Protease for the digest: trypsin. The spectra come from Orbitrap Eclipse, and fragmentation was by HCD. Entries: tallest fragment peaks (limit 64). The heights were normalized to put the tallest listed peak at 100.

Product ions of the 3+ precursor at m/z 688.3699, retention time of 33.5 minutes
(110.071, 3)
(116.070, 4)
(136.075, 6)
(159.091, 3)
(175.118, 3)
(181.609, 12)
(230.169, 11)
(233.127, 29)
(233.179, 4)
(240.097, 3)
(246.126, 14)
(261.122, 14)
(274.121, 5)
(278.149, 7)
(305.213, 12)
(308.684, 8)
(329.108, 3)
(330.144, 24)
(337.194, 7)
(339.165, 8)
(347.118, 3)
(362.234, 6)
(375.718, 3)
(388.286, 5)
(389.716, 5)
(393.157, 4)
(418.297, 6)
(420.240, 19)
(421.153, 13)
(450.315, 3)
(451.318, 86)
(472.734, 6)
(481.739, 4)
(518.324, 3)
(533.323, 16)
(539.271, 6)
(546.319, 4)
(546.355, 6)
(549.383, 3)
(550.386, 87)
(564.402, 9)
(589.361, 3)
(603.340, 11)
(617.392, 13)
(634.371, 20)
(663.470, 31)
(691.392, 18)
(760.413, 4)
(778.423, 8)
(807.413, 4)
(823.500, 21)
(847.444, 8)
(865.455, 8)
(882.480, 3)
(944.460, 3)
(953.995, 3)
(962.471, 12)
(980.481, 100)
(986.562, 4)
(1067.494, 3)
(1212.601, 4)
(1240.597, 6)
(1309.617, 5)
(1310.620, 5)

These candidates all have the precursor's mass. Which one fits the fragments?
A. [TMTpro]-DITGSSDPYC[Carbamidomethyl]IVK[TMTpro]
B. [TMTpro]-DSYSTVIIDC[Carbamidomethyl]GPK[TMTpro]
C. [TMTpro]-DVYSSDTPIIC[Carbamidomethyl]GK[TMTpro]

[TMTpro]-DITGSSDPYC[Carbamidomethyl]IVK[TMTpro], option A.

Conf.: 99%
Marked peaks:
y1 451.318
y2 550.386
y3 663.470
y4 823.500
y5 986.562
b1 420.240
b2 533.323
b3 634.371
b4 691.392
b5 778.423
b6 865.455
b7 980.481
b9 1240.597
b5-H2O 760.413
b6-H2O 847.444
b7-H2O 962.471
a9 1212.601
PY-CO internal 233.127
C[Carbamidomethyl]I-CO internal 246.126
PY internal 261.122
C[Carbamidomethyl]I internal 274.121
GSSD internal 347.118
PYC[Carbamidomethyl] internal 421.153
immonium Y 136.075
intact tag 305.213